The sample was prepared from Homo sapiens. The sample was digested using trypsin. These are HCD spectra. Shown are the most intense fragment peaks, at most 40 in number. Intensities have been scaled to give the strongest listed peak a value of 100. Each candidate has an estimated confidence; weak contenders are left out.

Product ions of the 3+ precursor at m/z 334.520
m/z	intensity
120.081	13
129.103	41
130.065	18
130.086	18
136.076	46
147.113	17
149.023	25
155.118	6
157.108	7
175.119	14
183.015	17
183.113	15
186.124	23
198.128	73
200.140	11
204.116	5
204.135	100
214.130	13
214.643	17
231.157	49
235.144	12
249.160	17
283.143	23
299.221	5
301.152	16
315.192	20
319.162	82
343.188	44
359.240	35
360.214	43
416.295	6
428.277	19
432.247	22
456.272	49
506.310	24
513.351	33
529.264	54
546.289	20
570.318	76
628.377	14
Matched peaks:
129.103  y1-H2O
130.086  y1-NH3
147.113  y1
186.124  y2-H2O
204.135  y2
301.152  y3-H2O
315.192  a2
319.162  y3
343.188  b2
428.277  a3
432.247  y4
456.272  b3
529.264  y5-NH3
546.289  y5
570.318  b4
Leading candidate: RWINIDGK
Probability: 0.90
Elemental formula: C45H72N14O12
Calculated monoisotopic mass: 1000.5454 Da
Share of listed intensity explained: 53%
Organism: Homo sapiens
Observed mass: 1000.538 Da